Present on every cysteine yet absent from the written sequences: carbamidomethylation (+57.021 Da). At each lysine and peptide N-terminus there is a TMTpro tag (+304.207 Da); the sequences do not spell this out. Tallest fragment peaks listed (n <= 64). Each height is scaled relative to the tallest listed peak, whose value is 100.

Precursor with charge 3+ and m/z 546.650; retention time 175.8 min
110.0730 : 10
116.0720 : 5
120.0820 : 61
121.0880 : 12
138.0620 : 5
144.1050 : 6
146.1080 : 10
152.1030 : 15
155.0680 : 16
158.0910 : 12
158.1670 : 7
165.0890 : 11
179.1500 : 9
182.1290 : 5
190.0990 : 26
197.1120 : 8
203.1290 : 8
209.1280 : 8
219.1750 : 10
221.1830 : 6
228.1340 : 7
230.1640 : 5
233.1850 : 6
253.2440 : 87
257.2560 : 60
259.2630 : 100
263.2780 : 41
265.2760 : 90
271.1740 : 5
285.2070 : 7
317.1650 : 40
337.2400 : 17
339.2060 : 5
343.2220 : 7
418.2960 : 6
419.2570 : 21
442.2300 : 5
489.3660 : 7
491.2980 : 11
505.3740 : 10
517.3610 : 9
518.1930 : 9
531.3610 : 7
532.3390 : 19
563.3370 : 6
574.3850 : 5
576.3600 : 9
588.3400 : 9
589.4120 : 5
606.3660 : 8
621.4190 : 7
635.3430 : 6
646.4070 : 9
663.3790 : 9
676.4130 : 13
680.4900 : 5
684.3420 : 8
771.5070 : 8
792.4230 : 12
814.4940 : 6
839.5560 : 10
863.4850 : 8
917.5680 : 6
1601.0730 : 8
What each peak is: {"y5": 676.41, "b1": 419.26, "b2": 532.34, "b3": 663.38, "b4": 792.42, "y1-NH3": 158.09, "Imm-F": 120.08}
Best match: NIMEAVLQLFR
Certainty: confident, 99%
Alternatives: none in contention
Modified residues: only the fixed ones | Chemical formula: C68[13C]7H125N17[15N]2O19S | Monoisotopic mass: 1636.9295 Da | Share of listed intensity explained: 15% | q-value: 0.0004 | Neutral mass: 1636.928 Da

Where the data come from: The sample was taken from Cricetulus griseus. Sample conditions: run type: fraction series; strain: CHO-K1 GS; material: cells; extract: tryptic peptides, high pH reversed-phase fraction; fraction: fraction 4. Proteins were cut into peptides with trypsin. The mass spectrometer used for acquisition was timsTOF Pro.